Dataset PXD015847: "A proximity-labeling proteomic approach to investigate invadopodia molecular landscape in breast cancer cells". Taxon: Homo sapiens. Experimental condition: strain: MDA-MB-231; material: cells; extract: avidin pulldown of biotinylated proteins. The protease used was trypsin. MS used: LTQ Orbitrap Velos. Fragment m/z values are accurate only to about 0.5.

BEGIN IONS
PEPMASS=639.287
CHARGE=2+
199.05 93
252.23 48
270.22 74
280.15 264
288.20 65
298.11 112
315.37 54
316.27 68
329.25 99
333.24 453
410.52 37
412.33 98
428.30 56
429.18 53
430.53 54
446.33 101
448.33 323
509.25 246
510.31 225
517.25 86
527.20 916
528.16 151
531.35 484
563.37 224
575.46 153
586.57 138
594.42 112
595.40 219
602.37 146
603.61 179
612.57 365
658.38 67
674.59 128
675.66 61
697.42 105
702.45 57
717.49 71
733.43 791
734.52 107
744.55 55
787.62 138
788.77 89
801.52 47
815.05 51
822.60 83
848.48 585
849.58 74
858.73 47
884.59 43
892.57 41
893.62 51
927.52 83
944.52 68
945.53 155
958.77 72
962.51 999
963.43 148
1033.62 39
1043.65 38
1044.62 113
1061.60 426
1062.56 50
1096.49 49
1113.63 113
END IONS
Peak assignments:
199.05  b2-H2O
288.20  a3
298.11  b3-H2O
315.37  y2-H2O
333.24  y2
412.33  b4-H2O
448.33  y3
531.35  y9 2+
563.37  y4
602.37  y5-H2O
658.38  b6
697.42  b7-H2O
733.43  y6
734.52  y6 isotope
848.48  y7
849.58  y7 isotope
927.52  b9-H2O
944.52  y8-H2O
945.53  b9 or y8-NH3
962.51  y8
963.43  y8 isotope
1043.65  y9-H2O
1044.62  y9-NH3
1061.60  y9
1062.56  y9 isotope
1113.63  b10-H2O
Assignment: (ac)-SSVNDIGDDWK [tentative, 50%]
Neutral mass: 1276.559 Da